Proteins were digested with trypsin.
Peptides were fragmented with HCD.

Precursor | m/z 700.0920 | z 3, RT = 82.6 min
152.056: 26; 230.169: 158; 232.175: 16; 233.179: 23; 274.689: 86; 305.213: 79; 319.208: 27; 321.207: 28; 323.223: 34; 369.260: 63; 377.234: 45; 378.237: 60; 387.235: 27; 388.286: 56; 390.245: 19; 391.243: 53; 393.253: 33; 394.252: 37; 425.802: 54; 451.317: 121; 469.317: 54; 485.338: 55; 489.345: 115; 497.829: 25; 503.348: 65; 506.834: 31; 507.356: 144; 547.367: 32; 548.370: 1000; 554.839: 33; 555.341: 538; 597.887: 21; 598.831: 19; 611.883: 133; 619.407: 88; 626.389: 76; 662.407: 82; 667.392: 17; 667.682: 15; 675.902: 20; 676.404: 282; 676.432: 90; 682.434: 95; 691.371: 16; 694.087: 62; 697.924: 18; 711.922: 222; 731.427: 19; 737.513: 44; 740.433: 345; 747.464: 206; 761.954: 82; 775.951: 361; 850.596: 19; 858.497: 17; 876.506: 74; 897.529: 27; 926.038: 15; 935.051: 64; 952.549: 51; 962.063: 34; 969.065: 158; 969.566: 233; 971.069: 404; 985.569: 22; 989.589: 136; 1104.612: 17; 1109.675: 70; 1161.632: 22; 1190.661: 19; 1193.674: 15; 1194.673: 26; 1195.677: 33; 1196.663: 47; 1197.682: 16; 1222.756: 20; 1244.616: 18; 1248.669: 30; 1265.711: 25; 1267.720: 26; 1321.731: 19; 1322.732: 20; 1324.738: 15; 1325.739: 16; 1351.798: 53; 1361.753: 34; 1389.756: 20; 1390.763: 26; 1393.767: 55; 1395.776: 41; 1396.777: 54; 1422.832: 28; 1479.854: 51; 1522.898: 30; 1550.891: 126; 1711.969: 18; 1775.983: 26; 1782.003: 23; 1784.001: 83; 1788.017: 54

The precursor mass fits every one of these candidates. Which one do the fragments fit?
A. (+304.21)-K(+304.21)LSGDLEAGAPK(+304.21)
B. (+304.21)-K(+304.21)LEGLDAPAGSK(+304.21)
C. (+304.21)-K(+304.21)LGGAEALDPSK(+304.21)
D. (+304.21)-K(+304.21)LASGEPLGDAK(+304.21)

(+304.21)-K(+304.21)LSGDLEAGAPK(+304.21), labeled A. The number of matched b and y ions is 30 for A, 7 for B, 7 for C and 7 for D.

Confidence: 0.99
Identified fragments:
ion	m/z
y2(2+)	274.689
intact tag	305.213
b1(2+)	369.260
b2(2+)	425.802
y1	451.317
b3(2+)	469.317
b4(2+)	497.829
y2	548.370
b5(2+)	555.341
b6(2+)	611.883
y3	619.407
b7-H2O(2+)	667.392
b7(2+)	676.404
y4	676.432
prec-H2O(3+)	694.087
b8(2+)	711.922
b9-H2O(2+)	731.427
b1	737.513
b9(2+)	740.433
y5	747.464
b10(2+)	775.951
b2	850.596
y6-H2O	858.497
y6	876.506
y7	989.589
y8	1104.612
b5	1109.675
y9	1161.632
b6	1222.756
y10	1248.669
b7	1351.798
y11	1361.753
b8	1422.832
b9	1479.854
a10	1522.898
b10	1550.891